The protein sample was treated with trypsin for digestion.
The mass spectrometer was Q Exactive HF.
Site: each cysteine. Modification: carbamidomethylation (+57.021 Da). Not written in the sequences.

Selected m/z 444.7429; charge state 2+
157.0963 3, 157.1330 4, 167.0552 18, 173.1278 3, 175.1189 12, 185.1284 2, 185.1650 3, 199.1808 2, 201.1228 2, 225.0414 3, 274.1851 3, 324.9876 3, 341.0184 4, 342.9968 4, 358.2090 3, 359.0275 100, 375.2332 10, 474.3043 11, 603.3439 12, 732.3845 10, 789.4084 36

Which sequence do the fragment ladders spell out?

The neutral mass of the precursor (m/z 444.7429, 2+) is 887.471 Da.

Beginning at water plus a proton (19.018), read the y ions from the C-terminus:
y1 175.1189: +156.1011 = R
y3 375.2332: +200.1143 = a gap, perhaps L/I + S, or T + V
y4 474.3043: +99.0711 = V
y5 603.3439: +129.0396 = E
y6 732.3845: +129.0406 = E
y7 789.4084: +57.0239 = G
Step from the final y ion to the whole peptide (MH+): 99.07 = V

These singly charged ions give only part of the sequence: VGEEV<gap 200.1143>R.

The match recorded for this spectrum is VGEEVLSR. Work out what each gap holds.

LS accounts for the 200.1143 gap (calc. 200.116).
The peptide's calculated mass is 887.471 Da.

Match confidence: firm, 99%
Ions assigned: 175.1189 y1; 375.2332 y3; 474.3043 y4; 603.3439 y5; 732.3845 y6; 789.4084 y7; 157.0963 b2; 358.2090 y3-NH3